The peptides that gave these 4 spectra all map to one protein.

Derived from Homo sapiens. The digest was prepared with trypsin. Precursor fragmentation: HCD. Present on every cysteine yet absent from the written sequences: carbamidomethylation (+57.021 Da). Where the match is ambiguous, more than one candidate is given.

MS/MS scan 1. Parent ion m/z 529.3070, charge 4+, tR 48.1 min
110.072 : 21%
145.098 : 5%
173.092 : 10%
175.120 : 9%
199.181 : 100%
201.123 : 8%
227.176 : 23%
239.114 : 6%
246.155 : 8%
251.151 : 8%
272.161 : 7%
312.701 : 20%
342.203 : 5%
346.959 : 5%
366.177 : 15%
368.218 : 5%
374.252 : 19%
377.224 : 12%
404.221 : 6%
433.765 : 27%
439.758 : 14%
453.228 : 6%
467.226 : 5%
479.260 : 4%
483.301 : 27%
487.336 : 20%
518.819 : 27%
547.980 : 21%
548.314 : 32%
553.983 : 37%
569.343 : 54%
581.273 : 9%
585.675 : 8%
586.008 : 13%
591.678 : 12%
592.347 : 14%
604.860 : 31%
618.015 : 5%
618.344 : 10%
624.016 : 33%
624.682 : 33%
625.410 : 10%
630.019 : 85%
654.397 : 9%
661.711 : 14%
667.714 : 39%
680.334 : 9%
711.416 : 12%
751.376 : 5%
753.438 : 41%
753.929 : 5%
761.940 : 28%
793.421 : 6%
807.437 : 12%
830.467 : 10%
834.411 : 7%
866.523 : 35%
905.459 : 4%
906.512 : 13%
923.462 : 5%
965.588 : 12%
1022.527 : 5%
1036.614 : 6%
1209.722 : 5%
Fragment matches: 199.181 (a2), 630.019 (y17+++), 569.343 (y10++), 753.438 (y6), 667.714 (y18+++), 553.983 (y15+++), 866.523 (y7), 604.860 (y11++), 761.940 (y14++), 433.765 (y7++), 518.819 (y9++), 483.301 (y8++), 227.176 (b2), 110.072 (imm(H)), 487.336 (y4), 312.701 (y5++), 374.252 (y3), 366.177 (int(DLH)), 592.347 (b5), 906.512 (b8), 965.588 (y8), 591.678 (y16+++), 711.416 (y13++), 377.224 (y6++), 807.437 (b7), 173.092 (int(AT)), 830.467 (y15++), 175.120 (y1), 654.397 (y12++), 251.151 (int(LH)), 246.155 (y2), 272.161 (int(VAT)), 239.114 (int(HT)), 404.221 (b7++), 368.218 (y6-H2O++), 145.098 (int(AT-CO)), 467.226 (int(DLHT)), 342.203 (b3), 479.260 (int(IDLH))
Proposed sequence: LIDLHTNVATAVLEHIKAR - firm

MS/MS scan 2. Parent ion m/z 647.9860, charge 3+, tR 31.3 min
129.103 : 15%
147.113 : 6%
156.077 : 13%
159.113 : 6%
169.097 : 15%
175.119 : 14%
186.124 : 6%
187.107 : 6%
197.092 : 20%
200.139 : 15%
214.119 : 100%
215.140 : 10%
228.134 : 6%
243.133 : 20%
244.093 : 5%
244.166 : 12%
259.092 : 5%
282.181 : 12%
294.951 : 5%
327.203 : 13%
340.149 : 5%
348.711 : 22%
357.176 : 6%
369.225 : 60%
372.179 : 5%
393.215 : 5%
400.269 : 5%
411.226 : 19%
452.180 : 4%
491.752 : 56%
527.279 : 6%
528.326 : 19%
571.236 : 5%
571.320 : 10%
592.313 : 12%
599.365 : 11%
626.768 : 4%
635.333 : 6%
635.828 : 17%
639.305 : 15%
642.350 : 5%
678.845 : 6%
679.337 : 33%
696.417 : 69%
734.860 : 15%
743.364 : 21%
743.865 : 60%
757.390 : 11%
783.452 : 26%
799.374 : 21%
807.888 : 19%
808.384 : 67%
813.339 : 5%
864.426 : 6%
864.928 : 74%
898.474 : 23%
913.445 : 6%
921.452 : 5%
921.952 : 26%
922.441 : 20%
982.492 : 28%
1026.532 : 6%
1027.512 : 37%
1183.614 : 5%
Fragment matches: 214.119 (b2), 864.928 (y17++), 696.417 (y7), 808.384 (y16++), 743.865 (y15++), 1027.512 (y10), 679.337 (y14++), 921.952 (y18++), 783.452 (y8), 898.474 (y9), 348.711 (y7++), 799.374 (y16-H2O++), 197.092 (b2-NH3), 243.133 (int(LE)), 528.326 (y5), 635.828 (y13++), 200.139 (int(NL-CO)), 169.097 (int(PA)), 734.860 (y15-H2O++), 129.103 (y1-H2O), 327.203 (b3), 592.313 (y12++), 244.166 (y2), 599.365 (y6), 215.140 (int(LE-CO)), 357.176 (int(NLE)), 913.445 (y18-NH3++), 186.124 (a2), 147.113 (y1), 228.134 (int(NL)), 1183.614 (y12), 259.092 (int(EE)), 372.179 (int(LEE)), 400.269 (y3)
Proposed sequence: VNLEESSGVEN(+0.98)SPAGARPK - firm

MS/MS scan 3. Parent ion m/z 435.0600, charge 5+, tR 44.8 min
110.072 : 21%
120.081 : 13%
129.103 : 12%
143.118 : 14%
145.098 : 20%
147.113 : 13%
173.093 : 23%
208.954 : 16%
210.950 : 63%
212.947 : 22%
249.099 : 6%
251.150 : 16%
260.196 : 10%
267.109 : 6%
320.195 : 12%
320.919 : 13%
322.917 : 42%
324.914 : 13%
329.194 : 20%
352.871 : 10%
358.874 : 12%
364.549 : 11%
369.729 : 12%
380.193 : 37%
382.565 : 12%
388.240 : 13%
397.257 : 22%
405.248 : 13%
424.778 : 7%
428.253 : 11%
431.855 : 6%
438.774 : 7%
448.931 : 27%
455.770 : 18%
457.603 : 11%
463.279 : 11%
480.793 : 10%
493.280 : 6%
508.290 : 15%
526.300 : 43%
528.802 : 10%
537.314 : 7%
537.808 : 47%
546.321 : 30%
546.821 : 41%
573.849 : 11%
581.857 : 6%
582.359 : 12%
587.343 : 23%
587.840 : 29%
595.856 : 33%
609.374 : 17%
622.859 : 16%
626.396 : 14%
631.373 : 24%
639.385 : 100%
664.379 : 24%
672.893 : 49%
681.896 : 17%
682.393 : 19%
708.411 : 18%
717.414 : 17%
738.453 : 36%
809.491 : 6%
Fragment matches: 639.385 (y5), 672.893 (b12-H2O++), 537.808 (b9-NH3++), 526.300 (y4), 380.193 (int(LEH)), 738.453 (y6), 595.856 (b10++), 546.321 (b9++), 587.840 (b10-NH3++ iso1), 631.373 (b11++), 173.093 (int(AT)), 587.343 (b10-NH3++), 397.257 (y3), 110.072 (imm(H)), 145.098 (int(AT-CO)), 682.393 (b12++ iso1), 708.411 (b13-H2O++), 455.770 (y8++), 681.896 (b12++), 717.414 (b13++), 609.374 (b5-NH3), 251.150 (int(LH)), 622.859 (b11-NH3++), 508.290 (y4-H2O), 626.396 (b5), 405.248 (y7++), 147.113 (y1), 320.195 (y5++), 129.103 (y1-H2O), 369.729 (y6++), 364.549 (b9+++), 480.793 (b8-NH3++), 260.196 (y2), 438.774 (b7++), 537.314 (b9-H2O++), 267.109 (int(EH)), 809.491 (y7), 493.280 (int(LEHI)), 249.099 (int(EH-H2O))
Proposed sequence: KRLIDLHTNVATAVLEHIK - firm

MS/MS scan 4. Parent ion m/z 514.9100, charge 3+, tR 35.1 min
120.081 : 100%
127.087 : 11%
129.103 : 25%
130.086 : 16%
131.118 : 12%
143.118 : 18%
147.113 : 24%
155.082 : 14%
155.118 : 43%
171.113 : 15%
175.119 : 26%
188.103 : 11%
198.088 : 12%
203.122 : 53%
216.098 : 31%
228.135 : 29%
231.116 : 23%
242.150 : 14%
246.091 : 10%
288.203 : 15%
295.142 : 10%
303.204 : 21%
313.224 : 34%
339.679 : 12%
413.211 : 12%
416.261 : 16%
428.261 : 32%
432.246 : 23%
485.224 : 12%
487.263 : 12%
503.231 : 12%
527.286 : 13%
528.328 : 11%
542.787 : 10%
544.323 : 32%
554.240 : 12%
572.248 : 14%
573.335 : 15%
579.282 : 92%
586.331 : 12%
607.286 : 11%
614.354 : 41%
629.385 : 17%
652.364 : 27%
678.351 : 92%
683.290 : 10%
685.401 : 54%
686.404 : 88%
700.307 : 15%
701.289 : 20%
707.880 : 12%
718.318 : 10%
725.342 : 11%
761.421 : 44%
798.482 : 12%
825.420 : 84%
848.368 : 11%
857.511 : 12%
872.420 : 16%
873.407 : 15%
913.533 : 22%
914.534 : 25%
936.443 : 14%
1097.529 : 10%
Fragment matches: 120.081 (imm(F)), 579.282 (y5), 678.351 (y6), 825.420 (y7), 203.122 (a2), 761.421 (y7-CH4SO), 614.354 (y6-CH4SO), 216.098 (int(NT)), 129.103 (y1-H2O), 147.113 (y1), 231.116 (b2), 432.246 (y4), 303.204 (y3), 701.289 (b7-NH3), 130.086 (y1-NH3), 700.307 (b7-H2O), 936.443 (y8-NH3), 572.248 (b6-H2O), 413.211 (y7++), 485.224 (b5-H2O), 503.231 (b5), 339.679 (y6++), 198.088 (int(NT-H2O)), 188.103 (int(NT-CO)), 848.368 (b8-NH3), 1097.529 (y10), 246.091 (int(MN)), 718.318 (b7)
Proposed sequence: VMNTGSQFVM(+15.99)EGVK - good

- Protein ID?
  Sec1 family domain-containing protein 1 (SCFD1, Q8WVM8).

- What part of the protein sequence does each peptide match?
  VNLEESSGVENSPAGARPK (292-310), KRLIDLHTNVATAVLEHIK (396-414), LIDLHTNVATAVLEHIKAR (398-416), VMNTGSQFVMEGVK (523-536).

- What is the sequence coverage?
  Coverage = 54/642 residues = 8%.